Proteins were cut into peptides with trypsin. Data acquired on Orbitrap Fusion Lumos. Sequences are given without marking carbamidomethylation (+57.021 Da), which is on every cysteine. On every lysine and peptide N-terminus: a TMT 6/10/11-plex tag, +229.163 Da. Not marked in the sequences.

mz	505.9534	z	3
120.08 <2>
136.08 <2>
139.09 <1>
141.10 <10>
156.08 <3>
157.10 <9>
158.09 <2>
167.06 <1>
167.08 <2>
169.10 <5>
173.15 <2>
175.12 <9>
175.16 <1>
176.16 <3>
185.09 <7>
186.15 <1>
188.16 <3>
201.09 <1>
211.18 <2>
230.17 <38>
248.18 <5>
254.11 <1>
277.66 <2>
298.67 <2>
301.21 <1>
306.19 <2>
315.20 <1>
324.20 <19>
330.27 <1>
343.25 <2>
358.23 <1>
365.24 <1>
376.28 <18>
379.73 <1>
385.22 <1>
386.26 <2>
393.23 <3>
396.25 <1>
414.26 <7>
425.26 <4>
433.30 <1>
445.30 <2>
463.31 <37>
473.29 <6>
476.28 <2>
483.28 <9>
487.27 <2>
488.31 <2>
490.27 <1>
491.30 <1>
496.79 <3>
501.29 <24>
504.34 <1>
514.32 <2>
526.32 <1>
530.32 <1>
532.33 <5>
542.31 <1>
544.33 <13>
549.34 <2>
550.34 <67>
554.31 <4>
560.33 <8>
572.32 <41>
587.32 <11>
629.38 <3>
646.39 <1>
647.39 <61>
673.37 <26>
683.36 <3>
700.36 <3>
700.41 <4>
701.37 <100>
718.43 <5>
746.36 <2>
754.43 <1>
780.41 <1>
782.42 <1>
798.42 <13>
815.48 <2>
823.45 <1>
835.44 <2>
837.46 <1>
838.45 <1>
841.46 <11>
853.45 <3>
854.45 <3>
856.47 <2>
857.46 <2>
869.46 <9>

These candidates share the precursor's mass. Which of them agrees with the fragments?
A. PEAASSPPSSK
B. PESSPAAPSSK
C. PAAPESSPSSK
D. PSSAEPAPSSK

Pick D, PSSAEPAPSSK. Matched b and y ions stand at 6 for A, 9 for B, 7 for C and 13 for D.

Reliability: 99%
Peaks accounted for: 376.28 -> y1, 463.31 -> y2, 550.34 -> y3, 647.39 -> y4, 324.20 -> y4^2, 718.43 -> y5, 815.48 -> y6, 414.26 -> b2, 501.29 -> b3, 572.32 -> b4, 701.37 -> b5, 798.42 -> b6, 869.46 -> b7, 445.30 -> y2-H2O, 532.33 -> y3-H2O, 629.38 -> y4-H2O, 315.20 -> y4-H2O^2, 396.25 -> b2-H2O, 483.28 -> b3-H2O, 554.31 -> b4-H2O, 683.36 -> b5-H2O, 780.41 -> b6-H2O, 386.26 -> a2, 473.29 -> a3, 544.33 -> a4, 673.37 -> a5, 841.46 -> a7, 141.10 -> internal PA-CO, 157.10 -> internal PS-CO, 167.08 -> internal PS-H2O, 169.10 -> internal PA, 185.09 -> internal PS, 201.09 -> internal AE, 230.17 -> tag ion